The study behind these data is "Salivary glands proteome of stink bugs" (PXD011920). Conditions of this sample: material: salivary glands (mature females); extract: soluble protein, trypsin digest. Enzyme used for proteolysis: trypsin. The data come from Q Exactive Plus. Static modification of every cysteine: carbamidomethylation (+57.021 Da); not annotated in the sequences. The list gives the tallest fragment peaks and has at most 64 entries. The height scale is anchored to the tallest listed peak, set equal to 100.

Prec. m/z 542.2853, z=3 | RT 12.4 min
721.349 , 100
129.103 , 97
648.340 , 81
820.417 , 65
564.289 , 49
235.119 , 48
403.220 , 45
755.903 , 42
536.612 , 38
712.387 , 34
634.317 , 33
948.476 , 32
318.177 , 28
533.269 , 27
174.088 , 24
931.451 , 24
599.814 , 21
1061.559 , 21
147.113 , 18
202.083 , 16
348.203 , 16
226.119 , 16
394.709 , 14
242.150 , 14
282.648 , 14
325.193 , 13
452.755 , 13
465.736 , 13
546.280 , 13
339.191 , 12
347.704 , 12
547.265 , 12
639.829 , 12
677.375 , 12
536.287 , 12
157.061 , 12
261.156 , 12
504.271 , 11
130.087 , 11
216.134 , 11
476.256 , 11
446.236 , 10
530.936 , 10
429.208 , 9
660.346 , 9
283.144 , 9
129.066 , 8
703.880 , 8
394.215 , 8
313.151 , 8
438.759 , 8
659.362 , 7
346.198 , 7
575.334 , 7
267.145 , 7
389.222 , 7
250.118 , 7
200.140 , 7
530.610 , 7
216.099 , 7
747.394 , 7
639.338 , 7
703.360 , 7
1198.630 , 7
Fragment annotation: y1 +K 147.113; y2 +N 261.156; y3 +G 318.177; y4 +Q 446.236; y5 +S 533.269; y6 +T 634.317; y7 +S 721.349; y8 +V 820.417; y9 +Q 948.476; y10 +I 1061.559; y11 +H 1198.630; y11²⁺ 599.814; y12²⁺ +P 648.340; y13²⁺ +K 712.387; y14²⁺ +S 755.903; y14³⁺ 504.271; b2 +NS 202.083; b5 +KPH 564.289; b5²⁺ 282.648; b6 +I 677.375; b6²⁺ 339.191; b7²⁺ +Q 403.220; b8²⁺ +V 452.755; y1-H2O 129.103; y1-NH3 130.087; y4-NH3 429.208; y9-NH3 931.451; y9-H2O²⁺ 465.736; y12-H2O²⁺ 639.338; y12-NH3²⁺ 639.829; y13-NH3²⁺ 703.880; y14-NH3²⁺ 747.394; b3-NH3 313.151; b5-H2O 546.280; b5-NH3 547.265; b6-H2O 659.362; b6-NH3 660.346; b7-H2O²⁺ 394.215; b7-NH3²⁺ 394.709; a2 174.088; p-H2O³⁺ 536.287; p-NH3³⁺ 536.612; internal SQ 216.099; internal SK 216.134; internal PH 235.119; internal IQ 242.150; internal PHI 348.203; internal PHIQV 575.334
Match: NSKPHIQVSTSQGNK 0.99
Formula: C67H113N23O24; Calculated monoisotopic mass: 1623.8329 Da; Precursor error: +0.7 ppm; Bonds covered: 14 of 14; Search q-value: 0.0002; Stretches of unproven order: none